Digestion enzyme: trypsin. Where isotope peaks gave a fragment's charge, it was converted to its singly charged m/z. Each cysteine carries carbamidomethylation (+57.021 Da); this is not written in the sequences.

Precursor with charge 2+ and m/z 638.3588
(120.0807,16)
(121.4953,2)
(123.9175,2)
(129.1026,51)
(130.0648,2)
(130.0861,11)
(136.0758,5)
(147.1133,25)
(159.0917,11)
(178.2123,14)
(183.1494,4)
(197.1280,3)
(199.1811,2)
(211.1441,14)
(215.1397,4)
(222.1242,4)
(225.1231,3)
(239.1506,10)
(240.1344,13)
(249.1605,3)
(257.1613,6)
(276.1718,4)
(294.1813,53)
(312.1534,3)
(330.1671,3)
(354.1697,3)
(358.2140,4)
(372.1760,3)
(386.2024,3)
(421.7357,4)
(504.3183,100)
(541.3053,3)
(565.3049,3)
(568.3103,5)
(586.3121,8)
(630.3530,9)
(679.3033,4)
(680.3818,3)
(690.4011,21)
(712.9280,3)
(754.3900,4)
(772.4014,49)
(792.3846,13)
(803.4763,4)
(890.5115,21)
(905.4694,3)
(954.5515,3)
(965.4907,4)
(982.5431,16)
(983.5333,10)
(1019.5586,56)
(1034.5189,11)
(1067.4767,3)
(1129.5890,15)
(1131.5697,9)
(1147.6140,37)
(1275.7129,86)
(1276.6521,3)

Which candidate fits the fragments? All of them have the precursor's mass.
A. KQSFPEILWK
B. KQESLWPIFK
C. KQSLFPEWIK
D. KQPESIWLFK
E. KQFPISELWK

The answer is B, KQESLWPIFK.

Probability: 0.99
Explained peaks: {"147.1133": "y1", "294.1813": "y2", "504.3183": "y4", "690.4011": "y5", "803.4763": "y6", "890.5115": "y7", "1019.5586": "y8", "1147.6140": "y9", "257.1613": "b2", "386.2024": "b3", "586.3121": "b5", "772.4014": "b6", "982.5431": "b8", "1129.5890": "b9", "565.3049": "b9^2", "129.1026": "y1-H2O", "130.0861": "y1-NH3", "276.1718": "y2-H2O", "239.1506": "b2-H2O", "240.1344": "b2-NH3", "568.3103": "b5-H2O", "754.3900": "b6-H2O", "358.2140": "a3", "1275.7129": "prec", "183.1494": "PI-CO internal", "211.1441": "PI internal", "312.1534": "ESL-H2O internal", "330.1671": "ESL internal", "120.0807": "immonium F", "159.0917": "immonium W"}